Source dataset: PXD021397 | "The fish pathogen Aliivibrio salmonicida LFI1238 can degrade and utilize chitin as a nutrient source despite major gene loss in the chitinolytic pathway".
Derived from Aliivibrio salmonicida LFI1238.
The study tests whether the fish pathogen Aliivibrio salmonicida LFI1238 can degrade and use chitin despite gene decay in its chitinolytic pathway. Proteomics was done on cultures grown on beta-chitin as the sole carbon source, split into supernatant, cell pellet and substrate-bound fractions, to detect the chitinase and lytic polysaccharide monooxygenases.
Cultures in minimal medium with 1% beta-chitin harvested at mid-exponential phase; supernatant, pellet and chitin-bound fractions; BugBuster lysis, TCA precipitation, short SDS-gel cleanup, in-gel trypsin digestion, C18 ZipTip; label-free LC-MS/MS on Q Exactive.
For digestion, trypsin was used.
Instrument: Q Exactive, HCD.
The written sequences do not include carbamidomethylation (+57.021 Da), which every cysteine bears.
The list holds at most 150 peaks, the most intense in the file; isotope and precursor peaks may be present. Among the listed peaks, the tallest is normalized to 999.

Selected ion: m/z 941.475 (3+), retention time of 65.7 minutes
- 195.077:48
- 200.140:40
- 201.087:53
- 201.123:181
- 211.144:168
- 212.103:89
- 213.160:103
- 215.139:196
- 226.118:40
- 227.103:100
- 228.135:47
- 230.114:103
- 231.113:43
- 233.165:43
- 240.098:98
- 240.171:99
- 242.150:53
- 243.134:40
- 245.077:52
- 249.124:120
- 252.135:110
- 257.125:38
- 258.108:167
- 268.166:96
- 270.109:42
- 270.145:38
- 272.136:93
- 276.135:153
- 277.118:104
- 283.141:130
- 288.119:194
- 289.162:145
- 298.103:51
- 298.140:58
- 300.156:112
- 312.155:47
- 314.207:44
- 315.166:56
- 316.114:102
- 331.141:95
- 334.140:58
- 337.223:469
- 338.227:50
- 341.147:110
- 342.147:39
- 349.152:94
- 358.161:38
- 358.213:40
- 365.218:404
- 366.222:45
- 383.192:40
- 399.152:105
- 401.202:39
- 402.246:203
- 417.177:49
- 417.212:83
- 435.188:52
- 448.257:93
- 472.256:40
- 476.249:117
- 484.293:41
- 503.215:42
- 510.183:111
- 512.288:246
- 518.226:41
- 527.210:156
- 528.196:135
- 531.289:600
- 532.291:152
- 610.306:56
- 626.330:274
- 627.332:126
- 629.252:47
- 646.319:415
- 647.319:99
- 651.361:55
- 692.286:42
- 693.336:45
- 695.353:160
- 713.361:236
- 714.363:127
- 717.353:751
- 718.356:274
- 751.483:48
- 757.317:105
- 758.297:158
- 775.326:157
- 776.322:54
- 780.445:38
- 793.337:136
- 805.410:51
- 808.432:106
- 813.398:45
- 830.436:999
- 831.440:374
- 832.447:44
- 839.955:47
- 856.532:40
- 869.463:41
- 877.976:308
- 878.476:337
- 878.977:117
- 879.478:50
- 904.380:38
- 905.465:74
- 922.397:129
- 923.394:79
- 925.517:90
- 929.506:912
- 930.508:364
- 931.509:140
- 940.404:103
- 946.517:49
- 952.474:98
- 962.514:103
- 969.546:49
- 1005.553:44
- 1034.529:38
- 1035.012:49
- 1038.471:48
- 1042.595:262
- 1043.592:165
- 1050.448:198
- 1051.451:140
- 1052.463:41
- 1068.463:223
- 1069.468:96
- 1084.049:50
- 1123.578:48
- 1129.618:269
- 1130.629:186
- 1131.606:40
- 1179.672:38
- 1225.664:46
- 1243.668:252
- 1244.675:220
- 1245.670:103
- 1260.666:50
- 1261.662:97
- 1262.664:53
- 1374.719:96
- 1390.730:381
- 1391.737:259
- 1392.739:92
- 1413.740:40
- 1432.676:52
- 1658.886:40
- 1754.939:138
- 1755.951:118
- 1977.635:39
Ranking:
#1 QETGEFTFQPGPIFNSLVLADEINR [0.99]
Modifications: none
Calculated mass: 2821.3923 Da
Share of listed intensity explained: 76%
Cleavages seen: 15 of 24
Protein: MoxR-like ATPase (VSAL_II0527, B6ERE8)
Location: 84-108
Order taken from the database: Q1-E2, T3-F6, F8-Q9, P10-I13, N24-R25
Annotated peaks:
289.162	y2
402.246	y3
531.289	y4
646.319	y5
717.353	y6
830.436	y7
929.506	y8
1042.595	y9
1129.618	y10
1243.668	y11
1390.730	y12
1754.939	y16
877.976	y16²⁺
258.108	b2
692.286	b6
793.337	b7
1068.463	b9
1432.676	b13
272.136	y2-NH3
1225.664	y11-H2O
869.463	y16-NH3²⁺
240.098	b2-H2O
341.147	b3-H2O
399.152	b4-NH3
527.210	b5-H2O
528.196	b5-NH3
775.326	b7-H2O
922.397	b8-H2O
1050.448	b9-H2O
230.114	a2
200.140	IN-CO internal
201.123	SL internal
211.144	PI internal
213.160	LV internal
215.139	EI-CO internal
226.118	QP internal
228.135	IN internal
231.113	FT-H2O internal
243.134	EI internal
245.077	DE internal
249.124	FT internal
252.135	PGP internal
268.166	GPI internal
270.109	ETG-H2O internal
276.135	FQ internal
277.118	EF internal
283.141	QPG internal
288.119	ETG internal
298.103	ADE-H2O internal
300.156	LAD internal
315.166	NSL internal
316.114	ADE internal
331.141	FNS-H2O internal
334.140	GEF internal
349.152	FNS internal
358.161	DEI internal
358.213	PIF internal
365.218	PGPI internal
435.188	TGEF internal
472.256	PIFN internal
512.288	PGPIF internal
626.330	PGPIFN internal
342.147	b3-H2O M+1
366.222	PGPI internal M+1
532.291	y4 M+1
627.332	PGPIFN internal M+1
647.319	y5 M+1
718.356	y6 M+1
831.440	y7 M+1
832.447	y7 M+2
878.476	y16²⁺ M+1
878.977	y16²⁺ M+2
879.478	y16²⁺ M+3
923.394	b8-H2O M+1
930.508	y8 M+1
931.509	y8 M+2
1043.592	y9 M+1
1051.451	b9-H2O M+1
1052.463	b9-H2O M+2
1069.468	b9 M+1
1130.629	y10 M+1
1244.675	y11 M+1
1245.670	y11 M+2
1391.737	y12 M+1
1392.739	y12 M+2
1755.951	y16 M+1